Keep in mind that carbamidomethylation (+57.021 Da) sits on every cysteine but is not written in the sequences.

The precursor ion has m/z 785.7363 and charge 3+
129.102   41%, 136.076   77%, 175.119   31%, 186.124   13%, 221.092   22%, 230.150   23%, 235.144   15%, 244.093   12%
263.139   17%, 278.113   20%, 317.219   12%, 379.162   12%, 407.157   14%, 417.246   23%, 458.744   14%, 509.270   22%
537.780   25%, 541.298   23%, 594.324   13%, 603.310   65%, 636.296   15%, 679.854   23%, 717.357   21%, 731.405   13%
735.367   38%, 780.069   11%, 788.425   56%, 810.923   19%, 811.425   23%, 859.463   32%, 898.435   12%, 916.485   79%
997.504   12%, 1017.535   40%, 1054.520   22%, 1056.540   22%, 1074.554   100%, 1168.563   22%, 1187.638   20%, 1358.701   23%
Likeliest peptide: YGGETKVYVGNLGTGAGKGELER
Match confidence: near certain
Precursor error: +0.2 ppm
Explained intensity: 92%
Backbone bonds with an ion: 18 of 22
Protein match: Serine/arginine-rich splicing factor 7 (SRSF7, Q16629)
Protein's organism: Homo sapiens
Neutral mass: 2354.187 Da
Explained peaks:
175.119,y(1) +R
417.246,y(3) +LE
603.310,y(5) +GE
731.405,y(6) +K
788.425,y(7) +G
859.463,y(8) +A
916.485,y(9) +G
458.744,y(9)++
1017.535,y(10) +T
509.270,y(10)++
1074.554,y(11) +G
537.780,y(11)++
1187.638,y(12) +L
594.324,y(12)++
1358.701,y(14) +GN
679.854,y(14)++
810.923,y(16)++ +YV
221.092,b(2) +YG
278.113,b(3) +G
407.157,b(4) +E
636.296,b(6) +TK
735.367,b(7) +V
898.435,b(8) +Y
997.504,b(9) +V
1054.520,b(10) +G
1168.563,b(11) +N
1056.540,y(11)-H2O
717.357,b(7)-H2O
379.162,a(4)
186.124,internal GK
230.150,internal TK
235.144,internal VY-CO
244.093,internal GGE
263.139,internal VY
136.076,imm Y
811.425,y(16)++ 13C

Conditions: The sample was sourced from Homo sapiens. Sample conditions: clinical group: histologically normal; time: fetal; material: ovary; extract: basic reversed-phase peptide fractionation; method: basic reversed-phase fractionation, LTQ Orbitrap Elite; fraction: 06. For digestion, trypsin was used. Fragmentation by HCD.